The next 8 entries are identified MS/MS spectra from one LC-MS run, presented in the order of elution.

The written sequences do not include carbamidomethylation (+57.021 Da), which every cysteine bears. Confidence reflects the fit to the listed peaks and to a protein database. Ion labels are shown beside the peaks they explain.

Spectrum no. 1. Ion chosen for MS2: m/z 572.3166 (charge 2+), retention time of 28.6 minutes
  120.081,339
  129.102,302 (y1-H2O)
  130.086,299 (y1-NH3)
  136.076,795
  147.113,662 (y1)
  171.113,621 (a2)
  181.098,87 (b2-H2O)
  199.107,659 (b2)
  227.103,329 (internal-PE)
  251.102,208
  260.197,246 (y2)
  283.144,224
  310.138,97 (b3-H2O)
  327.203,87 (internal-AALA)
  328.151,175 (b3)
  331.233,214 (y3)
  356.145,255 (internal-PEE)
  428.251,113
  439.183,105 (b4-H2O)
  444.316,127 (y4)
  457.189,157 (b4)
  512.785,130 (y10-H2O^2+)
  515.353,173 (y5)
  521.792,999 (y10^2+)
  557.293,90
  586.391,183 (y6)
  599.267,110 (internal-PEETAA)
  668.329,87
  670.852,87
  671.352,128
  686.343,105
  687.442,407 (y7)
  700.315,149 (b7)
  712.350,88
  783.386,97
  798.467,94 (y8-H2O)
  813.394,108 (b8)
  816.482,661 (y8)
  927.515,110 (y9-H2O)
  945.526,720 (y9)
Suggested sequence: TPEETAALAIK - confident, 99%
Precursor mass error: +0.3 ppm; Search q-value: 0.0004; Stretches of unproven order: none

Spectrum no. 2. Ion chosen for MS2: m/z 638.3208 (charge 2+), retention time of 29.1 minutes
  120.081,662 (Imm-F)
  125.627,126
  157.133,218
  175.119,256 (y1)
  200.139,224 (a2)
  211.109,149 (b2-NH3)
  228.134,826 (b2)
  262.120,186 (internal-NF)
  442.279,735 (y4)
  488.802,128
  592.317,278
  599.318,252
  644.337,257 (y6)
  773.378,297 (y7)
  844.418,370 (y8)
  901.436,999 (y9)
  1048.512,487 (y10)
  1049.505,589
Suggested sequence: INFGAESDAPVR - confident, 99%
Precursor mass error: +1.2 ppm; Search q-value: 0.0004; Species: Olea europaea; Stretches of unproven order: I1-N2, S7-D8, A9-V11

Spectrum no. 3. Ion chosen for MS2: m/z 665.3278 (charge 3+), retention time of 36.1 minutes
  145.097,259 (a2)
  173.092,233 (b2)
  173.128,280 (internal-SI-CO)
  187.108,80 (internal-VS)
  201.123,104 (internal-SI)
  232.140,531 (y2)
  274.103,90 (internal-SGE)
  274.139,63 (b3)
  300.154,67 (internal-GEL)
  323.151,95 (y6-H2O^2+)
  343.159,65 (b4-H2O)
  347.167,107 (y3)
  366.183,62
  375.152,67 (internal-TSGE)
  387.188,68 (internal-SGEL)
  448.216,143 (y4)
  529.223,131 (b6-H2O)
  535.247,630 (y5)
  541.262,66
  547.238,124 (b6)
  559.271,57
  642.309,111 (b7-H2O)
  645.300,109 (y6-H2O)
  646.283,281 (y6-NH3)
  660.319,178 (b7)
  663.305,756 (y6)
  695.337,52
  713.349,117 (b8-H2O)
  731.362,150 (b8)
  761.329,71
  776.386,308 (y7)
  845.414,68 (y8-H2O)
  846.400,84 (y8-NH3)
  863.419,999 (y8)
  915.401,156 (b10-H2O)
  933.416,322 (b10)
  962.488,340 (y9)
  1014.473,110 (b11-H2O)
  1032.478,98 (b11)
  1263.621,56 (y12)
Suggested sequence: TATSGELASDVVSIQSTDGR - confident, 99%
Precursor mass error: +0.8 ppm; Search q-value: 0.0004; Species: Olea europaea; Stretches of unproven order: T1-A2, S4-E6, S9-D10, G19-R20

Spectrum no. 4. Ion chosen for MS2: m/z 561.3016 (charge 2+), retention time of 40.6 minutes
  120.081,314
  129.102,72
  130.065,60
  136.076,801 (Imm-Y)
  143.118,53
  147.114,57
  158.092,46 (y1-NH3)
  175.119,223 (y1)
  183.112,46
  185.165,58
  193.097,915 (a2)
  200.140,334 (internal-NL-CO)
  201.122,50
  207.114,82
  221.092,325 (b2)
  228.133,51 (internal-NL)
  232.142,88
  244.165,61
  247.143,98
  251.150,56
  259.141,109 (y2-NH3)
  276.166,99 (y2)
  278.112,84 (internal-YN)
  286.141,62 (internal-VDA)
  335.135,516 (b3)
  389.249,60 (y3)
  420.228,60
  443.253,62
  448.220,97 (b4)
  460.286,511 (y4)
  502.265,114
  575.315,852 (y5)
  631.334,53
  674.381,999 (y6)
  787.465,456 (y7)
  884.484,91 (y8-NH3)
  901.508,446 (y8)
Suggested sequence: GYNLVDALTR - confident, 99%
Precursor mass error: +0.9 ppm; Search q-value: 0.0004; Species: Olea europaea; Stretches of unproven order: G1-Y2

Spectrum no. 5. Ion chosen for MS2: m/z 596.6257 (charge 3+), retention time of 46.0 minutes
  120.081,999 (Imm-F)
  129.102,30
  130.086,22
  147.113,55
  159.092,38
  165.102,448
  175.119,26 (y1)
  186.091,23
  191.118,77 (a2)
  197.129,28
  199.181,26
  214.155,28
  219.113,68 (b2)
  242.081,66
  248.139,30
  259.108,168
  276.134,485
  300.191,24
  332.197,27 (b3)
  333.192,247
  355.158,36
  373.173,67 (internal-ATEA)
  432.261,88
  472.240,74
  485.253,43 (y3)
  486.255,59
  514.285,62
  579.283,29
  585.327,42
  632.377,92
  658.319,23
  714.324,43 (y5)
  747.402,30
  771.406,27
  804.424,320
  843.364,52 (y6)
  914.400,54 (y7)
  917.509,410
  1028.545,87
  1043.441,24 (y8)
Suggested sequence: AFIIAGATEAENDFYR - confident, 99%
Precursor mass error: +1.5 ppm; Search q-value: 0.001; Species: Olea europaea; Stretches of unproven order: A1-F2, I4-T8, N12-D13, F14-Y15

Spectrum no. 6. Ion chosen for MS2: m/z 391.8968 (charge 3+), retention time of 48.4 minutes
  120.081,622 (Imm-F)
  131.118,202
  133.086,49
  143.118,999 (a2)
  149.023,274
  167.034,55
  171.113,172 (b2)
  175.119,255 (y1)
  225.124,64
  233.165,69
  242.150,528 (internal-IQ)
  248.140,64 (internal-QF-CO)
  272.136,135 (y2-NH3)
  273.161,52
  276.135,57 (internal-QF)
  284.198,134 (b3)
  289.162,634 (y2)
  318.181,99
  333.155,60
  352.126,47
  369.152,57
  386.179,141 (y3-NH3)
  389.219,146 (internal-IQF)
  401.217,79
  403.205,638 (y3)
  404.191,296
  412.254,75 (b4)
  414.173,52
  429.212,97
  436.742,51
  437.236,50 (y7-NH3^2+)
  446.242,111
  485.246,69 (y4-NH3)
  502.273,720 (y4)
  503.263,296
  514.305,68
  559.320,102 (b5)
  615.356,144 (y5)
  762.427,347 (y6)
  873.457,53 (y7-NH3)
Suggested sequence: GIIQFLVNNR - confident, 99%
Precursor mass error: +1.7 ppm; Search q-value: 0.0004; Stretches of unproven order: G1-I2

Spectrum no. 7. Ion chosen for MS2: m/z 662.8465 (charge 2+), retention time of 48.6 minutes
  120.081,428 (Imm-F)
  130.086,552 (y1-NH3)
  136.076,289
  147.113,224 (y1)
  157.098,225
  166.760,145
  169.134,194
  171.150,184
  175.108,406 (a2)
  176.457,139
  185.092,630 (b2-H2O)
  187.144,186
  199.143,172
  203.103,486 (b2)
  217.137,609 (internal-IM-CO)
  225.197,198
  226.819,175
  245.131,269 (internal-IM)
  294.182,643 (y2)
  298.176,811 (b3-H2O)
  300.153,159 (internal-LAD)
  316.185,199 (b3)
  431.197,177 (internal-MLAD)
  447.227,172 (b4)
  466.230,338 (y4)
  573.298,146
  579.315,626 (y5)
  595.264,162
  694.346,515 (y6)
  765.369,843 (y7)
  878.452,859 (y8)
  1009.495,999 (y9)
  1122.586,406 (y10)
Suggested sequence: TTIMLADLGDFK - confident, 99%
Precursor mass error: +3.0 ppm; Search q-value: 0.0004; Stretches of unproven order: G9-D10

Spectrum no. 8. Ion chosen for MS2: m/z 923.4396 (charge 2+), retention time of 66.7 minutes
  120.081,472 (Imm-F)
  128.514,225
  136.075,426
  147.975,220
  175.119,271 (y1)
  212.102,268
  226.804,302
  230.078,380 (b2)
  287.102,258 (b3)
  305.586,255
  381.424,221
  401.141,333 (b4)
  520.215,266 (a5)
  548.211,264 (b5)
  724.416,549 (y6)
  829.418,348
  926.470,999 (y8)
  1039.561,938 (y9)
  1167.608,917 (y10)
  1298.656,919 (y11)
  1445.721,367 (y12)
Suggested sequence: NDGNFMQLSDFLAFAR - confident, 99%
Precursor mass error: +7.1 ppm; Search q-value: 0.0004; Species: Olea europaea; Stretches of unproven order: N1-D2, S9-D10, F11-A15

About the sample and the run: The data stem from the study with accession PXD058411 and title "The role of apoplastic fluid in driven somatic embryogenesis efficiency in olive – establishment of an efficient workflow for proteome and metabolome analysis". The sample comes from Olea europaea subsp. europaea. The study develops a workflow to analyse proteins and metabolites secreted by olive embryogenic cultures into their liquid conditioned medium, to explore factors affecting somatic embryogenesis competence. Secreted proteins were concentrated by lyophilization, precipitated, and identified by LC-MS/MS, while metabolites were profiled by NMR against fresh control medium. Conditioned medium centrifuged, filtered (0.45/0.22 µm), lyophilized, TCA/acetone precipitated (or loaded directly), S-Trap trypsin digestion, C18 StageTip cleanup; nanoLC on 50 cm C18, 90 min gradient, Orbitrap Exploris 240 positive DDA top20 HCD. Sample conditions: strain: cultivar Galega vulgar, embryogenic line; material: conditioned culture medium (secretome). The peptides come from proteins digested with trypsin. Measured on Orbitrap Exploris 240.